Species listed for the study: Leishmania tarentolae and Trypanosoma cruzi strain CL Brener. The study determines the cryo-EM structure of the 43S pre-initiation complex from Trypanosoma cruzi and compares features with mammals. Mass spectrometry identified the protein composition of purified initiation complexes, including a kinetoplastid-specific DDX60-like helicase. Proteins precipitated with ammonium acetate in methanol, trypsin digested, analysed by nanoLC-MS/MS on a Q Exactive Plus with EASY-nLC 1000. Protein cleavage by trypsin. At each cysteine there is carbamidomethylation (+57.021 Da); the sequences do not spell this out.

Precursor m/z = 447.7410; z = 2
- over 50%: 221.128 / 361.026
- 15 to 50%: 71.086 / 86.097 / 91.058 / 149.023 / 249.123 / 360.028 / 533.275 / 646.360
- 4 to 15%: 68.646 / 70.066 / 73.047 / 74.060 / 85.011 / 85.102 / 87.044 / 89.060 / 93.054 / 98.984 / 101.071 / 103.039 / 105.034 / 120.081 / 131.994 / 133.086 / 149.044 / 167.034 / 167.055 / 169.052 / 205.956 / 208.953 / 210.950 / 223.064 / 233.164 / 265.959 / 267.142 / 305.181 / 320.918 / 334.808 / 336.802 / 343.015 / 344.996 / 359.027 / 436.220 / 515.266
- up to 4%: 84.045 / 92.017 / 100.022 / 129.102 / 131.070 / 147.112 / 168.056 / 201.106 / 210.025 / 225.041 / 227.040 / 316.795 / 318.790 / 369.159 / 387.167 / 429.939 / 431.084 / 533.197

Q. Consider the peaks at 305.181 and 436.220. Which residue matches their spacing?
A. Observed difference: 131.039. Matching residue: methionine (M). Residue mass: 131.040.

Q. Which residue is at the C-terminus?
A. It is lysine (K).

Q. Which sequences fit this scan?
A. TFLPMGTK (prob. 0.99)

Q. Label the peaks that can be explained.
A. {"immonium P": 70.066, "a1": 74.060, "immonium L/I": 86.097, "immonium F": 120.081, "y1-H2O": 129.102, "y1": 147.112, "a2": 221.128, "b2": 249.123, "y5 2+": 267.142, "y3": 305.181, "internal PMGT": 387.167, "y4": 436.220, "y5-H2O": 515.266, "y5": 533.275, "y6": 646.360}

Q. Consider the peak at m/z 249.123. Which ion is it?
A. The peak at m/z 249.123 is b2: the first 2 residues (TF), charge 1+.

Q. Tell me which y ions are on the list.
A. y1, y3, y4, y5 and y6.

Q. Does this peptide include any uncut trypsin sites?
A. There are none.